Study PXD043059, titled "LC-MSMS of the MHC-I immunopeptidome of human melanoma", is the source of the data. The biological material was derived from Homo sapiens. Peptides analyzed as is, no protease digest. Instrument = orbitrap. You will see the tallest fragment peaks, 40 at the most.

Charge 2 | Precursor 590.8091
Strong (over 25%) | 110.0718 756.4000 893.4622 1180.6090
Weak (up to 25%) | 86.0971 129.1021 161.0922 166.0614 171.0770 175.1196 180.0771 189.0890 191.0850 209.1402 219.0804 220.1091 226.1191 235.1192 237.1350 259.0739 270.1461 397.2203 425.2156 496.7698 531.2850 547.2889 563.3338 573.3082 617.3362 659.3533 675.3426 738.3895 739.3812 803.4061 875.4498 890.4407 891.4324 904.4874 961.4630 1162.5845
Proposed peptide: STVHPQGLGER
Confidence: confident
Formula: C49H81N17O17
Theoretical neutral mass: 1179.5996 Da
Explained intensity: 88%
Backbone bonds with an ion: 7 of 10
Protein: Protein Wiz (WIZ, O95785)
Residues: 551-561
Species: Homo sapiens
Order taken from the database: G7-E10
Peak annotations:
  86.0971 immonium L/I
  110.0718 immonium H
  161.0922 a2
  171.0770 b2-H2O
  175.1196 y1
  189.0890 b2
  209.1402 VH-CO internal
  226.1191 PQ internal
  235.1192 HP internal
  237.1350 VH internal
  270.1461 b3-H2O
  397.2203 a4
  425.2156 b4
  496.7698 y9²⁺
  531.2850 y5
  547.2889 y10²⁺
  659.3533 y6
  738.3895 y7-H2O
  739.3812 y7-NH3
  756.4000 y7
  803.4061 b8-NH3
  875.4498 y8-H2O
  893.4622 y8
  1180.6090 precursor